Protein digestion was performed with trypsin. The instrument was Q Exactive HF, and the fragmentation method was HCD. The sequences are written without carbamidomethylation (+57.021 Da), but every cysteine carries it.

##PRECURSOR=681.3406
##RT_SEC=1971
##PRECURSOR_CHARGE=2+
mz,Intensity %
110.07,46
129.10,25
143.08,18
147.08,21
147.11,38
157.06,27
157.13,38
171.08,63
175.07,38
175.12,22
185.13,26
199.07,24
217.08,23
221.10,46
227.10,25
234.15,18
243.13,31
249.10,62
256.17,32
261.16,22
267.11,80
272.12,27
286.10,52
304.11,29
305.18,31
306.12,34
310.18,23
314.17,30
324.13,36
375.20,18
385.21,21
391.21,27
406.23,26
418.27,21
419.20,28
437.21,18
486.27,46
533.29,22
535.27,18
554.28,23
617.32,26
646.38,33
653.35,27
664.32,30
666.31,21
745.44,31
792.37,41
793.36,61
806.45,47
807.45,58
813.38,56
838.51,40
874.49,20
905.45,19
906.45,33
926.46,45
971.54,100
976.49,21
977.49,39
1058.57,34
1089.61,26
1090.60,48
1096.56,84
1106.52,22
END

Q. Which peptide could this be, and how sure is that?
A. SSESPEVLDLASK
Est. probability: 0.99

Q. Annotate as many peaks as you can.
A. 129.10: y1-H2O | 147.08: a2 | 147.11: y1 | 157.06: b2-H2O | 175.07: b2 | 234.15: y2 | 286.10: b3-H2O | 304.11: b3 | 305.18: y3 | 418.27: y4 | 486.27: y9++ | 533.29: y5 | 554.28: int PEVLD | 646.38: y6 | 745.44: y7 | 874.49: y8 | 971.54: y9 | 1058.57: y10

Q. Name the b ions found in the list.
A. b2 and b3.